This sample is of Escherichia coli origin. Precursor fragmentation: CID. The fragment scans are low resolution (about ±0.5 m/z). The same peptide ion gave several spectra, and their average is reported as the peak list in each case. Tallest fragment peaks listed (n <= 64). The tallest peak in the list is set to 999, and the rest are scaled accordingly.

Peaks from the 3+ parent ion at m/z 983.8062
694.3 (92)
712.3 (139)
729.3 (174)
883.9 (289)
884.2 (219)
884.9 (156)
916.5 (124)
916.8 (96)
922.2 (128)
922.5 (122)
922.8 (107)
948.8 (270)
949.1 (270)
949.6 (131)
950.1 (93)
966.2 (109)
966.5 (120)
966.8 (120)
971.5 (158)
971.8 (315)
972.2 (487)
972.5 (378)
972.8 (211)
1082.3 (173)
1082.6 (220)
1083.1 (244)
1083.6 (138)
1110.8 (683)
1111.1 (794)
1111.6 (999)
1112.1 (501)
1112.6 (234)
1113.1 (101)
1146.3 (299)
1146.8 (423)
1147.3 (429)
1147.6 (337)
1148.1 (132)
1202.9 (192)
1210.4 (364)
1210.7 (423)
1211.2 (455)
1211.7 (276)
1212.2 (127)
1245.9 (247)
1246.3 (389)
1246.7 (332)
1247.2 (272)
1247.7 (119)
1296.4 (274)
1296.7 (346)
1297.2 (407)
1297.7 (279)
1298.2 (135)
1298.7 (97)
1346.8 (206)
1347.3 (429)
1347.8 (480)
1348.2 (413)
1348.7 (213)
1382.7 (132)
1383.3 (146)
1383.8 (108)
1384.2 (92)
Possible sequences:
  NAATTAQAGGVQVSTMTHTMQEIATSSQK (probable, 90%)
Modified residues: none | Molecular formula: C119H201N37O46S2 | Calculated monoisotopic mass: 2948.3968 Da | Intensity explained: 20% | Bonds covered: 8 of 28 | Protein match: Methyl-accepting chemotaxis protein IV (tap, P07018) | Location: 328-356 | Organism: Escherichia coli
Peaks accounted for:
712.3	b8-NH3
729.3	b8
1082.6	y20^2+
1111.1	y21^2+
1146.8	y22^2+
1210.7	y23^2+
1246.3	y24^2+
1296.7	y25^2+
1347.3	y26^2+
1382.7	y27^2+